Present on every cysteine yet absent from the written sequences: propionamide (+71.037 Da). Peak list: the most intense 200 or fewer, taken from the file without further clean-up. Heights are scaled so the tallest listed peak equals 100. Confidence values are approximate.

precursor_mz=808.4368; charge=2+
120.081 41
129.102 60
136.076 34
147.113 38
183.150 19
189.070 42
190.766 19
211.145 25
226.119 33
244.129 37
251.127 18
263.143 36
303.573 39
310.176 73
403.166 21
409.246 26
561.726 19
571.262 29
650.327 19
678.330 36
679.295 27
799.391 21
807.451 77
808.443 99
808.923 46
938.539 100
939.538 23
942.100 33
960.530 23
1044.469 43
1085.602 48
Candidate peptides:
- GMVDKFPLFTAVYK	high, 90%
Modifications: none | Calculated mass: 1614.8480 Da | Intensity explained: 52% | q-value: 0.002 | Protein match: Glycerol-3-phosphate dehydrogenase [NAD(+)], cytoplasmic (GPD1, Q5EA88) | Order not shown by the fragments: G1-M2, V3-D4, P7-A11
Peak assignments: 938.539 y8, 310.176 y2, 129.102 y1-H2O, 1085.602 y9, 189.070 b2, 120.081 imm. F, 147.113 y1, 244.129 int. DK, 678.330 b6, 136.076 imm. Y, 409.246 y3, 211.145 int. PL, 939.538 y8 13C, 403.166 b4, 183.150 int. PL-CO

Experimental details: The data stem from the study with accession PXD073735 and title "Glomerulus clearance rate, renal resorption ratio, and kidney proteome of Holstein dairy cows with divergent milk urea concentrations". The specimen is from Bos taurus. Experimental condition: strain: German Holstein; material: kidney cortex and medulla; medium: total mixed ration, 15% crude protein. Digested with trypsin. The instrument in this experiment was Q Exactive HF.